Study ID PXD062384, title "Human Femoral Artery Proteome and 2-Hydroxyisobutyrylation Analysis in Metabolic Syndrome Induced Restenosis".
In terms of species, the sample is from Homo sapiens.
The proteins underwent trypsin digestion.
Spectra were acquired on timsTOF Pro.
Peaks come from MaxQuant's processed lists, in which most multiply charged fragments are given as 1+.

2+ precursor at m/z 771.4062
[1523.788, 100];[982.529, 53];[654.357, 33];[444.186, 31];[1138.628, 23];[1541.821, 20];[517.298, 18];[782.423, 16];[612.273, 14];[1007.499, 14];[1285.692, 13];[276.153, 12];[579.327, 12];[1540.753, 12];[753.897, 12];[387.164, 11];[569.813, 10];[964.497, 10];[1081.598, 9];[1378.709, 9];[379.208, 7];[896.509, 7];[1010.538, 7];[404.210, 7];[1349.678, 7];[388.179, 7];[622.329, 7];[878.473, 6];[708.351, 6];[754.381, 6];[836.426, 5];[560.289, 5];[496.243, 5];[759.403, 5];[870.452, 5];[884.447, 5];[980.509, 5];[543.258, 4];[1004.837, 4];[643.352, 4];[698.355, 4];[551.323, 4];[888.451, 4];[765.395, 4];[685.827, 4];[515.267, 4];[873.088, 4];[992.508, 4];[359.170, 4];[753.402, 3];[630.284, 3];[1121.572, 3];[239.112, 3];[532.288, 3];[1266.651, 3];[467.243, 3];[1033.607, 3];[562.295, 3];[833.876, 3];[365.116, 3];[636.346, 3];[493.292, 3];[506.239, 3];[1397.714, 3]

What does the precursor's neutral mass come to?
1540.798 Da, found by subtracting 1.00728 from the m/z and multiplying the difference by 2.

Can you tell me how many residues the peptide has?
13 residues.

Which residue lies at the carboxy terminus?
It is lysine (K).

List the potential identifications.
QQFGVSLQHLQEK, very strong

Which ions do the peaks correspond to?
239.112,b2-18
276.153,y2
379.208,int. LQH
387.164,b3-17
404.210,y3
444.186,b4-17
517.298,y4
532.288,y9-18^2
543.258,b5-17
560.289,b5
569.813,b10^2
630.284,b6-17
636.346,y5-18
643.352,y11^2
654.357,y5
698.355,b12^2
765.395,y6-17
782.423,y6
870.452,b8-18
878.473,y7-17
888.451,b8
982.529,y8
1007.499,b9-18
1081.598,y9
1121.572,b10-17
1138.628,y10
1266.651,b11
1285.692,y11

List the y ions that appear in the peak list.
y2, y3, y4, y5, y6, y8, y9, y10 and y11.